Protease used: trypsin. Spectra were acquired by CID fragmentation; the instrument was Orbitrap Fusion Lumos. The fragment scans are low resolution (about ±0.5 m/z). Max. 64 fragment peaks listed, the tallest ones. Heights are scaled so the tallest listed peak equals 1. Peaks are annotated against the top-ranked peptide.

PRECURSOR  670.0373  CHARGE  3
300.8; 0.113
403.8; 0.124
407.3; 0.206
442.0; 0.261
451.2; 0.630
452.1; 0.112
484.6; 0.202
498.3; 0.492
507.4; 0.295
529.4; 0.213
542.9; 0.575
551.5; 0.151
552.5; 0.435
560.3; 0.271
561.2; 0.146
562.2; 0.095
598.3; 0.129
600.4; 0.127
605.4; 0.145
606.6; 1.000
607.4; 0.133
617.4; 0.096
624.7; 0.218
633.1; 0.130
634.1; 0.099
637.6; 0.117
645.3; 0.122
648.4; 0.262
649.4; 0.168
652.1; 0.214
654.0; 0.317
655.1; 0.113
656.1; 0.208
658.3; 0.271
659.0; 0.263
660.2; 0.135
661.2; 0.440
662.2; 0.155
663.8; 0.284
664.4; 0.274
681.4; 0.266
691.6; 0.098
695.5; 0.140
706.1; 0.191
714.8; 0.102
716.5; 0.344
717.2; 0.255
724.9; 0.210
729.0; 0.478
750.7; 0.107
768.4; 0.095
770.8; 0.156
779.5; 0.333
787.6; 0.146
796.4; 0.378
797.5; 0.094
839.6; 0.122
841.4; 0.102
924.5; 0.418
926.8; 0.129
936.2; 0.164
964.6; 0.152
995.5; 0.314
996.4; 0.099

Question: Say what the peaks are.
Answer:
552.5  y2
681.4  y3
796.4  y4
924.5  y5
995.5  y6
498.3  y6^2
600.4  b3
300.8  b3^2
407.3  b5^2
507.4  b7^2
542.9  b8^2
606.6  b9^2
729.0  b11^2
779.5  b12^2
451.2  y1 or b6^2
797.5  y4 13C
996.4  y6 13C

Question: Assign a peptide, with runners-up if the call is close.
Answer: [TMTpro]-SAHVNSLAQDETK[TMTpro] (0.99)

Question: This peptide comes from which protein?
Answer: Golgin subfamily A member 4 (GOLGA4, Q13439), residues 1119 to 1131.

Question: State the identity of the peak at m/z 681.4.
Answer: What appears at m/z 681.4 is y3, namely the last 3 residues (ETK), charge 1+.

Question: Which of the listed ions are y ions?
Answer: y2, y3, y4, y5 and y6.

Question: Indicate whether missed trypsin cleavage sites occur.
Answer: Count: 0.